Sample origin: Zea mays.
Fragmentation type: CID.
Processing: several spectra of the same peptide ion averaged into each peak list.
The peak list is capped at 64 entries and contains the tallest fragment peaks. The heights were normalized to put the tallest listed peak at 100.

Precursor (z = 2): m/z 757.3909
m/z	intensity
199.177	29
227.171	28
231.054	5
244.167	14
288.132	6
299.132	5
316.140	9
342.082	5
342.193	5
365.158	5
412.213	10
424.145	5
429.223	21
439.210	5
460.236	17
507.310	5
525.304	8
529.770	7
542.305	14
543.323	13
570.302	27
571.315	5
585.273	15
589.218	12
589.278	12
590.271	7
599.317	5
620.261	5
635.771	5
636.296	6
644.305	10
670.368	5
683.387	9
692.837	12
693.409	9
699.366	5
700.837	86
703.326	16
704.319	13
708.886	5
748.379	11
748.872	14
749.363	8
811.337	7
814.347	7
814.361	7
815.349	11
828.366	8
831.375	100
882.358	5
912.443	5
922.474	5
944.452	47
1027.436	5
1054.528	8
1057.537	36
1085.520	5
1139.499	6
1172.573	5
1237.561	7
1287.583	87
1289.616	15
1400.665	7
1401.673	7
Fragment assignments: 199.177 a2; 227.171 b2; 231.054 internal N(deam)D; 244.167 y2; 342.193 b3; 439.210 b4-H2O; 460.236 y4; 542.305 a5; 570.302 b5; 571.315 b5 M+1; 589.278 y5; 590.271 y5 M+1; 635.771 y11-NH3^2; 644.305 y11^2; 683.387 b6; 700.837 y12^2; 703.326 y6; 704.319 y6 M+1; 748.379 prec-H2O^2; 748.872 prec-NH3^2; 749.363 prec-NH3^2 M+1; 814.361 y7-NH3; 831.375 y7; 944.452 y8; 1054.528 b9; 1057.537 y9; 1172.573 y10; 1287.583 y11; 1400.665 y12; 1401.673 y12 M+1
Interpretation: ILN(deam)DLIQNESEPK
Match confidence: 0.99
Molecular formula: C65H108N16O25